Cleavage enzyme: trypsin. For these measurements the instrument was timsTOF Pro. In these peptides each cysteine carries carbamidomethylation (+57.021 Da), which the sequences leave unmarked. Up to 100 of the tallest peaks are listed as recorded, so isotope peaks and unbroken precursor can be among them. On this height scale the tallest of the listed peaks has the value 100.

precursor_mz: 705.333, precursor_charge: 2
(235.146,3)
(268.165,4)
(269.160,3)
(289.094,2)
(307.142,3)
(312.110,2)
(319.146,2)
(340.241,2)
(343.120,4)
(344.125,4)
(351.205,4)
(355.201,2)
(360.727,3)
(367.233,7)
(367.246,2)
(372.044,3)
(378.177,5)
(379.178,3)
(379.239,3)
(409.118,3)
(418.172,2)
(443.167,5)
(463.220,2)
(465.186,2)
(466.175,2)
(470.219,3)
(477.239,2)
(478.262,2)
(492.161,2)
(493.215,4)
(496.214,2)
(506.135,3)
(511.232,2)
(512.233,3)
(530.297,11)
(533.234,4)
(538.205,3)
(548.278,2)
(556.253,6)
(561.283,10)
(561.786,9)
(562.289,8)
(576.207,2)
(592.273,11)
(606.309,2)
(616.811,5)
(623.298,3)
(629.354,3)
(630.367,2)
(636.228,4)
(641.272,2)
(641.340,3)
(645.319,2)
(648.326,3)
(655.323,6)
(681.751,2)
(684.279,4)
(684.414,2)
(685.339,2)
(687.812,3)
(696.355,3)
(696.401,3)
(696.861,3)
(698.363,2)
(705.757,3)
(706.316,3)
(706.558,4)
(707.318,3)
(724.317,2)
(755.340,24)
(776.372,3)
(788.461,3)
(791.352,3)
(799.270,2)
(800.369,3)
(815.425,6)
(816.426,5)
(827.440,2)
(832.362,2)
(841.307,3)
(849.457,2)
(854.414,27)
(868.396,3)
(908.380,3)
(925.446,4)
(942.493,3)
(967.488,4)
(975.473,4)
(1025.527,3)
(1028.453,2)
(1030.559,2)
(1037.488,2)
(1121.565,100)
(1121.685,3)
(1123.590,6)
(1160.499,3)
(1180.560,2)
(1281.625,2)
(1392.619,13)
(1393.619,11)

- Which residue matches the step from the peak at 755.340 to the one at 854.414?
  A gap of 99.074 fits valine (V), residue mass 99.068.

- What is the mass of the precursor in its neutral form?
  1408.651 Da, i.e. (m/z − 1.00728) × 2.

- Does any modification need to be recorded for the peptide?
  No.

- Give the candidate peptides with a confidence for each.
  CQPGLVYVDACK [99%]

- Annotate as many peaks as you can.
  y2 +CK (307.14) | y3 +A (378.18) | y4 +D (493.22) | y5 +V (592.27) | y6 +Y (755.34) | y7 +V (854.41) | y8 +L (967.49) | y10 +PG (1121.57) | y10²⁺ (561.28) | b2 +CQ (289.09) | b4 +PG (443.17) | b5 +L (556.25) | b6 +V (655.32) | y11-NH3²⁺ (616.81) | b7-H2O (800.37) | internal-PGL (268.17) | internal-PGLV (367.23) | internal-PGLVY (530.30) | y3 iso1 (379.18) | y10²⁺ iso1 (561.79) | y10²⁺ iso2 (562.29)

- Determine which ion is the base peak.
  The annotation at m/z 1121.565 is y10, which stands for the last 10 residues (PGLVYVDACK), charge 1+.

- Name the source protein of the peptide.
  chitinase (A0A8C7TWN4, Oncorhynchus mykiss), residues 444 to 455 (other genes whose proteins hold it: 3).

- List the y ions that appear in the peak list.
  y2, y3, y4, y5, y6, y7, y8 and y10.

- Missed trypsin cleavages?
  Count: 0.